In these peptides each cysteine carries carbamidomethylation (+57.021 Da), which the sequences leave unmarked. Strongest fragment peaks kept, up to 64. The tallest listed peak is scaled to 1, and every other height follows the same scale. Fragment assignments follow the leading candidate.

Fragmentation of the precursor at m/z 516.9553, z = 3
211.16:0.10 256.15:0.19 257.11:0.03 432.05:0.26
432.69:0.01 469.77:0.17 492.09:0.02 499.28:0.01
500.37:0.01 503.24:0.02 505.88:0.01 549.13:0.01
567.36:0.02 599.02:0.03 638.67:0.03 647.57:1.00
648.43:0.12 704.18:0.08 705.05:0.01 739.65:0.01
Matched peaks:
- 503.24: y5
- 492.09: y9++
- 599.02: y11++
- 647.57: y12++
- 432.05: y12+++
- 704.18: y13++
- 469.77: y13+++
- 256.15: b3
- 567.36: b6
Match: AALPTLTQLHEAGAR, probability 90%
Molecular formula: C67H113N21O21
Error: +1.3 ppm
Intensity explained: 83%
Backbone bonds with an ion: 5 of 14
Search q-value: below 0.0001
Protein match: Phosphoglycerate kinase (pgk, U1F9C7)
Observed mass: 1547.844 Da
Order taken from the database: T5-L6, T7-H10, E11-R15

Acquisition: Sampled organism(s): Cutibacterium granulosum DSM 20700. Cleaved with trypsin. Note that the data were acquired on Orbitrap Fusion Lumos with CID fragmentation. The fragment scans are low resolution (about ±0.5 m/z).